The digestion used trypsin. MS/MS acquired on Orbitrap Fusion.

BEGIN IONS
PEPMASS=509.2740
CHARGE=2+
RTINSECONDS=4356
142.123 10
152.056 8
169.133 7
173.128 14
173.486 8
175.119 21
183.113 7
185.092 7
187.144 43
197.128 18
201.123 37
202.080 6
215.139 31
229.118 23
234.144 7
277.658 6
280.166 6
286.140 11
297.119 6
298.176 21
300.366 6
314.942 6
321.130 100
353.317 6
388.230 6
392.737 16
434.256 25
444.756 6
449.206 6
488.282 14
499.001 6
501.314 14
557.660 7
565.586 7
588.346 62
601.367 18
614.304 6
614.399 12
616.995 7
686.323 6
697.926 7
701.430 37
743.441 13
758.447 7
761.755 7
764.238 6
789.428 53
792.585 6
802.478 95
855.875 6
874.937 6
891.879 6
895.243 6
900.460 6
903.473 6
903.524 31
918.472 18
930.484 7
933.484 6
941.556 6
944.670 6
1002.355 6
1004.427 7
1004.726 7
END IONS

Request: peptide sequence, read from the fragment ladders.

Precursor m/z 509.2740, charge 2+, neutral mass 1016.533 Da.

y ladder as read from the C-terminus, with water plus a proton (19.018) as the base:
y1 175.119: +156.101 = R
y(n) 488.282: +313.163 = an open gap
y(n) 601.367: +113.085 = L/I
y(n) 789.428: +188.061 = a gap consistent with G + M, or S + T
y(n) 918.472: +129.044 = E
Gap between the last y ion and the whole peptide (MH+): 99.07 = V

From the N-terminus, the b series, with one proton (1.007) as its origin:
b2 229.118: +228.111 = a gap consistent with D + L/I, or E + V, or M + P
b3 286.140: +57.022 = G

Between the cleavages of b 286.140 and y 601.367, by the precursor mass: 131.04 = M

Sequence with mass gaps: VEGML[313.163 Da]R. Leu and Ile weigh the same, so both are written L.

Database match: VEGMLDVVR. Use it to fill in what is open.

- DVV: calculated 313.164, observed 313.163
Whole peptide: calculated 1016.532 Da, measured 1016.533.

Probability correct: 99%
Identified fragments: 175.12 = y1, 488.28 = y4, 601.37 = y5, 789.43 = y7, 918.47 = y8, 229.12 = b2, 286.14 = b3, 900.46 = y8-H2O, 201.12 = a2